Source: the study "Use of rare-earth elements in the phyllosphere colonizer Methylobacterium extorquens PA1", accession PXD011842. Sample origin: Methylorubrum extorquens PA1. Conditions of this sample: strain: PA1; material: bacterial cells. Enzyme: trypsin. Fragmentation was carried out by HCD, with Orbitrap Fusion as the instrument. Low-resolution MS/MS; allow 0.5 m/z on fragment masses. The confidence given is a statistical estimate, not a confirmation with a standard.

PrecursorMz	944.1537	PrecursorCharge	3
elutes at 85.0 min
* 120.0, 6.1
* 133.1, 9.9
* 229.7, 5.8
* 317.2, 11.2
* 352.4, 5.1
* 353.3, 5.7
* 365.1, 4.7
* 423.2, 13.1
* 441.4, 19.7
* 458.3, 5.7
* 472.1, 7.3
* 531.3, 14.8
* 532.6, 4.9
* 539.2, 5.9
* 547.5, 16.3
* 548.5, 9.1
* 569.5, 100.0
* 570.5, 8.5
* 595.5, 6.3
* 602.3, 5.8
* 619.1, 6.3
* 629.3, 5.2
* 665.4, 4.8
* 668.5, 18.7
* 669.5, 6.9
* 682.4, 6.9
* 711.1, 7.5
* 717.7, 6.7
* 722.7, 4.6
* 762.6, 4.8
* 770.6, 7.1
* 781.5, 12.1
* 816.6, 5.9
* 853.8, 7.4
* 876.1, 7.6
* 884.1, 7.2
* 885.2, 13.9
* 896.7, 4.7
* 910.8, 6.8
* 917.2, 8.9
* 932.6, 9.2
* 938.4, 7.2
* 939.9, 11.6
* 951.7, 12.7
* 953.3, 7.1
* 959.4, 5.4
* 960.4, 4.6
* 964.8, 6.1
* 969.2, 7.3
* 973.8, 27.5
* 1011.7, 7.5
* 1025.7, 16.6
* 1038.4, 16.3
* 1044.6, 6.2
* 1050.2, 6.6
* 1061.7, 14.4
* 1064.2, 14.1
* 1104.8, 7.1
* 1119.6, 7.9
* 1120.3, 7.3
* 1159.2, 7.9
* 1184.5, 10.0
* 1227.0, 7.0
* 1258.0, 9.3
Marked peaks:
* 569.5 = y5
* 668.5 = y6 +V
* 781.5 = y7 +L
* 951.7 = y9 +GL
* 973.8 = y19 2+
* 1038.4 = y20 2+ +E
* 1119.6 = y21 2+ +Y
* 1184.5 = y22 2+ +E
* 1258.0 = y23 2+ +F
* 317.2 = b3 +VGC[Carbamidomethyl]
* 885.2 = b7
* 884.1 = b16 2+
* 969.2 = b18 2+ +LG
* 1025.7 = b19 2+ +L
* 938.4 = precursor-H2O 3+
* 570.5 = y5 isotope
* 669.5 = y6 isotope
Candidates, best first:
1. VGC[Carbamidomethyl]FEYEPVRGATANDLGLLVPPEVK, confident
Calculated mass: 2829.4371 Da
Error: +0.8 ppm
Backbone bonds with an ion: 11 of 25
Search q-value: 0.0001
Species: Methylorubrum extorquens
Residues the ladder does not order: V1-C3, P8-D16, P22-K26